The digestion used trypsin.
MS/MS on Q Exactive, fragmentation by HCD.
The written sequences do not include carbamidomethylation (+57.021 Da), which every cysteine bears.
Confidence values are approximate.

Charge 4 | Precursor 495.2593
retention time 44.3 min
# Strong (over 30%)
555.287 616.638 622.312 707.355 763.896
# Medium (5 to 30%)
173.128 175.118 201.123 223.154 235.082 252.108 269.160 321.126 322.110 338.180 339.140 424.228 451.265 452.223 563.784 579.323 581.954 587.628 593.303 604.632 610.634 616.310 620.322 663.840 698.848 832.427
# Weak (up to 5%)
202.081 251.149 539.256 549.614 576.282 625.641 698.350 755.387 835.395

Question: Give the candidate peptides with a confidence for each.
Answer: {"LSNHISSLFREDQIYR": "high, 99%"}

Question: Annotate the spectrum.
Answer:
707.36: y11(2+)
622.31: y15(3+)
763.90: y12(2+)
555.29: y13(3+)
663.84: y10(2+)
563.78: y8(2+)
339.14: int(SNH)
452.22: b4
832.43: y13(2+)
424.23: a4
338.18: y2
579.32: y4
593.30: y14(3+)
620.32: y9(2+)
173.13: a2
175.12: y1
252.11: int(NH)
698.85: y11-NH3(2+)
201.12: b2
451.27: y3
223.15: int(HI-CO)
202.08: int(SN)
698.35: y11-H2O(2+)
251.15: int(HI)

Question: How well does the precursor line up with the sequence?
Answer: The m/z should be 495.2590 in theory, so the error is +0.6 ppm.

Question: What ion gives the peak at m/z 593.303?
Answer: Identity of m/z 593.303: y14(3+) - the last 14 residues (NHISSLFREDQIYR), charge 3+.

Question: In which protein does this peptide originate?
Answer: Glucose-6-phosphate 1-dehydrogenase (G6PD, P11413), residues 183 to 198.